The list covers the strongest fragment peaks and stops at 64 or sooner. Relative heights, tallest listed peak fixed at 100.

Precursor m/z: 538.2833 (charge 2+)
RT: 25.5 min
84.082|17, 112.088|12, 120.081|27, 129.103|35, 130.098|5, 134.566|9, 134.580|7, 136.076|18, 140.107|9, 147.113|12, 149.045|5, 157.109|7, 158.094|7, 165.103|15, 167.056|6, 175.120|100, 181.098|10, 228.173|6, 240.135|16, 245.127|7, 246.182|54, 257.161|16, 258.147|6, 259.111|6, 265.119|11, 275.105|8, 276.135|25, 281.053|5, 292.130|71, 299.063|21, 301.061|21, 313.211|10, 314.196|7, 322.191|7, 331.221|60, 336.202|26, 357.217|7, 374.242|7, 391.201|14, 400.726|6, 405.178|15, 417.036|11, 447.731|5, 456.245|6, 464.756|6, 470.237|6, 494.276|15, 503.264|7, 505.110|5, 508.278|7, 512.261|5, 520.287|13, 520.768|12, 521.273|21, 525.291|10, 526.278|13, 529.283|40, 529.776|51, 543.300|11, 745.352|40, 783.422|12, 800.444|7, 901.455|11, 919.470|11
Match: FQEKPDRR - good
PTMs: none; Theoretical neutral mass: 1074.5570 Da; Precursor mass error: -4.6 ppm; Bond coverage: 6 of 7; Protein match: Secernin-1 (SCRN1, Q12765); Location: 337-344; Observed mass: 1074.552 Da; Residues the ladder does not order: P5-D6
Ions assigned:
  175.120 y1
  331.221 y2
  529.776 prec-17^2
  745.352 b6
  529.283 prec-18^2
  120.081 F immonium
  336.202 y5^2
  276.135 b2
  84.082 K-17 immonium
  240.135 EK-18 internal
  405.178 b3
  526.278 y4-17
  112.088 R-17 immonium
  901.455 b7
  543.300 y4
  313.211 y2-18
  525.291 y4-18
  157.109 y1-18
  314.196 y2-17
  800.444 y6
  158.094 y1-17
  464.756 y7^2
  259.111 b2-17
  400.726 y6^2
  258.147 EK internal

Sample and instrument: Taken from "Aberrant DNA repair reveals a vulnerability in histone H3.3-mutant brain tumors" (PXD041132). Sample organism: Homo sapiens. The sample: strain: U2OS; material: cells (histone gel bands from total extract). Enzyme: trypsin. The instrument in this experiment was Q Exactive HF; ions were fragmented by HCD.